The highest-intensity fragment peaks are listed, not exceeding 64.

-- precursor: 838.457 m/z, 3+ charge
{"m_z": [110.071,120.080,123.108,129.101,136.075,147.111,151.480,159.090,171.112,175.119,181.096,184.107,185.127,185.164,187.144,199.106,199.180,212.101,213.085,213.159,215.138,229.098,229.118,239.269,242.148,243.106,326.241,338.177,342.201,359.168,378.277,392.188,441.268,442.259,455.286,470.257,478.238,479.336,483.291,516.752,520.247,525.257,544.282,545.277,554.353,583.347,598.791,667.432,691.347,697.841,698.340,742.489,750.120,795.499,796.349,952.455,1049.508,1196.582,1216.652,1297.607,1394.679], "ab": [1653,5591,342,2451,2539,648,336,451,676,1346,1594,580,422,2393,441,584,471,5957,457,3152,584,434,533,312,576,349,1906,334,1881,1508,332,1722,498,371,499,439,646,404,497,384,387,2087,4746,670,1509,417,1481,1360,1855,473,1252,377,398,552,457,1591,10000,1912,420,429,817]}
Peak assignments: y_1 +R = 175.119, y_5 = 544.282, y_6 +F = 691.347, y_8 +NF = 952.455, y_9 +P = 1049.508, y_9++ = 525.257, y_10 +F = 1196.582, y_10++ = 598.791, y_11 +T = 1297.607, y_12 +P = 1394.679, y_12++ = 697.841, b_2 +LV = 213.159, b_3 +L = 326.241, b_5 +LD = 554.353, b_6 +L = 667.432, y_9-NH3++ = 516.752, a_2 = 185.164, internal IG = 171.112, internal PT-H2O = 181.096, internal PN-CO = 184.107, internal PT = 199.106, internal PN = 212.101, internal LD = 229.118, internal IGA = 242.148, internal LLD = 342.201, internal FPN = 359.168, internal VLLD = 441.268, internal LLDL = 455.286, imm(F) = 120.080
Proposed peptides:
1. LVLLDLIGAPNPTFPNFFPNSAR - very strong, 99%
Mods: none | Elemental formula: C119H181N29O31 | Matched intensity: 73% | Protein match: Glutaminyl-peptide cyclotransferase (QPCT, Q16769) | Organism: Homo sapiens

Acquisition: Taxon: Homo sapiens. Conditions of this sample: material: urine; clinical group: healthy; extract: protein fraction (ultrafiltration retentate, digested); fraction: fraction 7-9; method: LC-MS/MS, Q Exactive. The peptide ions were fragmented by HCD.